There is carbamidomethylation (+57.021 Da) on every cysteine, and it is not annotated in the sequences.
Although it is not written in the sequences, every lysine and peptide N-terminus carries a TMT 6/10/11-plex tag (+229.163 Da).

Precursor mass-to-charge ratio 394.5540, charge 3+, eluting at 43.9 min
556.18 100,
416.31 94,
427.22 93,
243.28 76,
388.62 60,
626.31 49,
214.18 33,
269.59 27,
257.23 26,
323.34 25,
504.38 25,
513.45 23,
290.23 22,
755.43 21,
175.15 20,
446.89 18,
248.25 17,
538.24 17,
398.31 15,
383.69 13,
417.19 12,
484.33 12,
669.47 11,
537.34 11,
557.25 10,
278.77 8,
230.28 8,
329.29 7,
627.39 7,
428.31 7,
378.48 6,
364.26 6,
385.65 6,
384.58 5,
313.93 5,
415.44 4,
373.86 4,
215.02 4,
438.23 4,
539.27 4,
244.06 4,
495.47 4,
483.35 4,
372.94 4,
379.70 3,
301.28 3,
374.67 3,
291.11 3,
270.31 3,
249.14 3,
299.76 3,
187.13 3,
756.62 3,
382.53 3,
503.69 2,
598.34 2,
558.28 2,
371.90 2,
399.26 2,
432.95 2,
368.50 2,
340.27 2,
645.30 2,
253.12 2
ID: VSPLEHDR (0.99)
Formula: C48[13C]4H85N14[15N]O16
Calculated mass: 1180.6403 Da
Error: -0.1 ppm
Share of listed intensity explained: 67%
Bond coverage: 7 of 7
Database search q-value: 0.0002
Species: Paratrimastix pyriformis
Order not shown by the fragments: none
Assignments:
556.18 100 y4+,
416.31 94 b2+,
427.22 93 y3+,
243.28 76 n/a,
388.62 60 p-H2O+++,
626.31 49 b4+,
214.18 33 y3++,
269.59 27 n/a,
257.23 26 n/a,
323.34 25 n/a,
504.38 25 b7++,
513.45 23 b3+,
290.23 22 y2+,
755.43 21 b5+,
175.15 20 y1+,
446.89 18 b6++,
248.25 17 n/a,
538.24 17 n/a,
398.31 15 b2-H2O+,
383.69 13 y6++,
417.19 12 b2+ 13C,
484.33 12 n/a,
669.47 11 y5+,
537.34 11 n/a,
557.25 10 y4+ 13C,
278.77 8 y4++,
230.28 8 n/a,
329.29 7 b1+,
627.39 7 b4+ 13C,
428.31 7 y3+ 13C,
378.48 6 n/a,
364.26 6 n/a,
385.65 6 n/a,
384.58 5 n/a,
313.93 5 n/a,
415.44 4 n/a,
373.86 4 n/a,
215.02 4 n/a,
438.23 4 n/a,
539.27 4 n/a,
244.06 4 n/a,
495.47 4 n/a,
483.35 4 n/a,
372.94 4 n/a,
379.70 3 n/a,
301.28 3 a1+,
374.67 3 n/a,
291.11 3 n/a,
270.31 3 n/a,
249.14 3 n/a,
299.76 3 n/a,
187.13 3 n/a,
756.62 3 b5+ 13C,
382.53 3 n/a,
503.69 2 n/a,
598.34 2 n/a,
558.28 2 n/a,
371.90 2 n/a,
399.26 2 b2-H2O+ 13C,
432.95 2 n/a,
368.50 2 n/a,
340.27 2 n/a,
645.30 2 n/a,
253.12 2 n/a

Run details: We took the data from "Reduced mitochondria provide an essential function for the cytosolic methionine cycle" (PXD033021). Sampled organism(s): Paratrimastix pyriformis. Experimental condition: material: cells; tmt channels: differential centrifugation subcellular fractions (LOPIT). Proteolysis was carried out with trypsin. Precursors were fragmented using CID; instrument: Orbitrap Fusion. Fragment tolerance: 0.5 m/z.